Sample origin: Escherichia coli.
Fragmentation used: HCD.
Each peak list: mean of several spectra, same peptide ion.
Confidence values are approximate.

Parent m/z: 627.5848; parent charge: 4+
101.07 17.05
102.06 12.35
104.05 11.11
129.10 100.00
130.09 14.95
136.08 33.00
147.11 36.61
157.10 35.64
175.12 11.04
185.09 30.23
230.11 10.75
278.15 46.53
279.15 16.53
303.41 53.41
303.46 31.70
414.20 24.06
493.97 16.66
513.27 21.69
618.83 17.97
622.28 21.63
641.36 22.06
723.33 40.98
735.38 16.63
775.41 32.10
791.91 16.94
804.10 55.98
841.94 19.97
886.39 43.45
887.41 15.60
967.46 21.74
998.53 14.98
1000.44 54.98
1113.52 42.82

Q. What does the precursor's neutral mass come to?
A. 2506.310 Da, obtained as 4 × (m/z − 1.00728).

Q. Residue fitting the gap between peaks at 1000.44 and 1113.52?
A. Taking the difference yields 113.08, in agreement with leucine or isoleucine (L/I), residue mass 113.08.

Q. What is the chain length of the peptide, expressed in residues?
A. Residue count: 22.

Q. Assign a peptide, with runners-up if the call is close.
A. PSTQVGQKVLDKILNYTNTEMK, 0.99

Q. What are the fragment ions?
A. {"y1-18": 129.10, "y21^3": 804.10, "y8": 1000.44, "y2": 278.15, "y7": 886.39, "y9": 1113.52, "y6": 723.33, "y1": 147.11, "a2": 157.10, "Imm-Y": 136.08, "b2": 185.09, "b4": 414.20, "b12^2": 641.36, "b5": 513.27, "y5": 622.28, "Imm-Q": 101.07, "y13^2": 791.91, "y12^2": 735.38, "y7 M+1": 887.41, "y1-17": 130.09, "Imm-E": 102.06, "Imm-M": 104.05, "int. TQ": 230.11}

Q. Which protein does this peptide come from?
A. Uncharacterized lipoprotein YdcL (ydcL, P64451), residues 81 to 102.

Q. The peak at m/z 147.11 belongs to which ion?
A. m/z 147.11, ion y1, the last residue (K), charge 1+.

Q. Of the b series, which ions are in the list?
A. b2, b4, b5 and b12.